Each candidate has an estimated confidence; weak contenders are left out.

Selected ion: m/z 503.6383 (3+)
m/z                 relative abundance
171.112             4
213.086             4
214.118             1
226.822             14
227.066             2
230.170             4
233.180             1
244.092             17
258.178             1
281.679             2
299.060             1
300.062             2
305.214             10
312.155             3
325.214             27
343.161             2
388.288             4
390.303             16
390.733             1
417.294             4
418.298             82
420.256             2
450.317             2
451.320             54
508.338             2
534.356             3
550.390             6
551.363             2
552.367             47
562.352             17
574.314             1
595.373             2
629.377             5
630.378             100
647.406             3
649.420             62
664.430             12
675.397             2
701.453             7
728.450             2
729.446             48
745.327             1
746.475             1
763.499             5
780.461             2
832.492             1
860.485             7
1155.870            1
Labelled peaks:
| m/z | ion |
|---|---|
| 213.086 | int PD |
| 305.214 | cleaved tag |
| 312.155 | int PDV |
| 325.214 | y3 2+ |
| 390.303 | a1 |
| 390.733 | y4 2+ |
| 418.298 | b1 |
| 451.320 | y1 |
| 534.356 | y2-H2O |
| 552.367 | y2 |
| 630.378 | b3 |
| 649.420 | y3 |
| 701.453 | a4 |
| 729.446 | b4 |
| 780.461 | y4 |
| 832.492 | a5 |
| 860.485 | b5 |
ID: [+304.2071]-IPDVMPTK[+304.2071], near certain
Mods: a TMTpro tag on the N-terminus and a TMTpro tag on K8
Calculated mass: 1507.8929 Da
Precursor error: +0.1 ppm
Share of listed intensity explained: 79%
Cleavages seen: 6 of 7
Neutral mass: 1507.893 Da
Order not shown by the fragments: P2-D3

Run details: Protease: trypsin. The mass spectrometer used for acquisition was Orbitrap Fusion Lumos.